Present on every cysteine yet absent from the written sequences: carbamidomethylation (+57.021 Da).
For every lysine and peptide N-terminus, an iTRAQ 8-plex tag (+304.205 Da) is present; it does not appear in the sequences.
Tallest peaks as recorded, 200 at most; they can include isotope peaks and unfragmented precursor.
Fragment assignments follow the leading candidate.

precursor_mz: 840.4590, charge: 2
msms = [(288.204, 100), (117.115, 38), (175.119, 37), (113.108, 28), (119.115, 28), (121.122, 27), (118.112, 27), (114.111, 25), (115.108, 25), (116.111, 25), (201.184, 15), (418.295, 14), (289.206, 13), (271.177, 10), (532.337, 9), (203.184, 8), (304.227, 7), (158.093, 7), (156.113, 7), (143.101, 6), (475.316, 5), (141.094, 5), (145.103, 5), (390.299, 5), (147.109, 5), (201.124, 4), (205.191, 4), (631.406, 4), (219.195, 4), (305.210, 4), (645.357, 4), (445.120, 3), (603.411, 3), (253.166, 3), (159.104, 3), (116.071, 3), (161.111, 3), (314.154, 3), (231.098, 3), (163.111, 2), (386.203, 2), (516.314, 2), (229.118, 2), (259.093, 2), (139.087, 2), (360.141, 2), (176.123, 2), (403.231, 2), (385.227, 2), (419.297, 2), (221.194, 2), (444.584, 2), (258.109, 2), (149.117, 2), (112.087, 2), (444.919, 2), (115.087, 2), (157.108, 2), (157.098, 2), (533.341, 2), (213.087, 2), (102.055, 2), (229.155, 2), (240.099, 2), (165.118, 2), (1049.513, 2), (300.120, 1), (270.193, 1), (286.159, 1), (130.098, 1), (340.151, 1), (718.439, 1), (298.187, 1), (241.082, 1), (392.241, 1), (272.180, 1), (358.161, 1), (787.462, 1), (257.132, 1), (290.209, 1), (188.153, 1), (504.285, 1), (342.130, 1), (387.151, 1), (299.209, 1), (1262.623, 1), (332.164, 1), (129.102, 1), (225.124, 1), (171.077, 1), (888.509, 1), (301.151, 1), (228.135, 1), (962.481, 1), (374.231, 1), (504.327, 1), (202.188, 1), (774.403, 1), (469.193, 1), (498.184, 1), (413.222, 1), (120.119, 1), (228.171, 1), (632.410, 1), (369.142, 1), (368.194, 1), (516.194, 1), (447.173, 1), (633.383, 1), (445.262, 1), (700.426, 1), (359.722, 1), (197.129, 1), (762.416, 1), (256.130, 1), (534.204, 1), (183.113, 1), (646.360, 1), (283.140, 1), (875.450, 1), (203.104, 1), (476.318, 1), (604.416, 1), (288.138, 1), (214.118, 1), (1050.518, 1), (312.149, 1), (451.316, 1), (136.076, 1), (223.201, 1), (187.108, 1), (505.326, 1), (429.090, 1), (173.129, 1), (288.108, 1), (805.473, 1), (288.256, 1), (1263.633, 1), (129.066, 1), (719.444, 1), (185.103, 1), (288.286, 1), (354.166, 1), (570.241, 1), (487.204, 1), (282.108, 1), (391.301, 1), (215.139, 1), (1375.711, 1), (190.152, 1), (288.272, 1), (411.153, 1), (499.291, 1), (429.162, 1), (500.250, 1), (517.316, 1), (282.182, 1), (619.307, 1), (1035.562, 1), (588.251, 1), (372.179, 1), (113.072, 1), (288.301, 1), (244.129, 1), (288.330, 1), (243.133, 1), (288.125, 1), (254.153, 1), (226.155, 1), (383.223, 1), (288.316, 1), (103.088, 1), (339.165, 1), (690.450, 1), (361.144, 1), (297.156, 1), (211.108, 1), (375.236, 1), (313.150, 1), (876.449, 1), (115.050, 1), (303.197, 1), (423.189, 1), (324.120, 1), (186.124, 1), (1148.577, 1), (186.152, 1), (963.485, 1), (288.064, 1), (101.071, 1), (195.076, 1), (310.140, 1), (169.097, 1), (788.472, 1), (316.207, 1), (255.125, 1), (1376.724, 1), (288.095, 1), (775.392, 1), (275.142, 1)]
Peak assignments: 102.055 = Imm-E | 112.087 = Imm-R-NH3 | 113.108 = tag reporter | 114.111 = tag reporter | 115.050 = GG internal | 115.108 = tag reporter | 116.111 = tag reporter | 117.115 = tag reporter | 118.112 = tag reporter | 119.115 = tag reporter | 120.119 = tag reporter | 121.122 = tag reporter | 129.102 = GV-CO internal | 157.098 = GV internal | 157.108 = y1-H2O+ | 158.093 = y1-NH3+ | 169.097 = VS-H2O internal | 175.119 = y1+ | 176.123 = y1+ iso1 | 187.108 = VS internal | 201.124 = LD-CO internal | 203.104 = TE-CO internal | 213.087 = TE-H2O internal | 214.118 = GGV internal | 215.139 = EL-CO internal | 225.124 = EL-H2O internal | 229.118 = LD internal | 231.098 = TE internal | 241.082 = EE-H2O internal | 243.133 = EL internal | 244.129 = GVS internal | 259.093 = EE internal | 270.193 = y2-H2O+ | 271.177 = y2-NH3+ | 272.180 = y2-NH3+ iso1 | 288.204 = y2+ | 301.151 = GGVS internal | 305.210 = intact tag | 340.151 = ELD-H2O internal | 342.130 = TEE-H2O internal | 354.166 = EEL-H2O internal | 358.161 = ELD internal | 360.141 = TEE internal | 361.144 = TEE internal iso1 | 372.179 = EEL internal | 386.203 = y3-NH3+ | 390.299 = a1+ | 391.301 = a1+ iso1 | 403.231 = y3+ | 418.295 = b1+ | 419.297 = b1+ iso1 | 447.173 = STEE internal | 475.316 = b2+ | 476.318 = b2+ iso1 | 487.204 = EELD internal | 499.291 = y4-NH3+ | 516.314 = y4+ | 517.316 = y4+ iso1 | 532.337 = b3+ | 533.341 = b3+ iso1 | 603.411 = a4+ | 604.416 = a4+ iso1 | 631.406 = b4+ | 632.410 = b4+ iso1 | 645.357 = y5+ | 646.360 = y5+ iso1 | 690.450 = a5+ | 700.426 = b5-H2O+ | 718.439 = b5+ | 719.444 = b5+ iso1 | 774.403 = y6+ | 787.462 = b6-H2O+ | 788.472 = b6-H2O+ iso1 | 805.473 = b6+ | 875.450 = y7+ | 876.449 = y7+ iso1 | 888.509 = b7-H2O+ | 962.481 = y8+ | 963.485 = y8+ iso1 | 1035.562 = b8+ | 1049.513 = y9+ | 1050.518 = y9+ iso1 | 1148.577 = y10+ | 1262.623 = y12+ | 1263.633 = y12+ iso1
Candidates, best first:
  LGGVSSTEELDIR - confident, 99%
Modifications: only the fixed ones; Calculated monoisotopic mass: 1678.9044 Da; Matched intensity: 73%; Bond coverage: 12 of 12; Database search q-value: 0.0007; Residues whose order the peaks leave open: none

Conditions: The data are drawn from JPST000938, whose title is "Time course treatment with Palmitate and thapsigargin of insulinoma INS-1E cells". Sample organism: Rattus rattus. Sample details: material: INS-1E insulinoma cells; strain: INS-1E. Enzyme: trypsin. Note that the data were acquired on LTQ Orbitrap Velos with HCD fragmentation.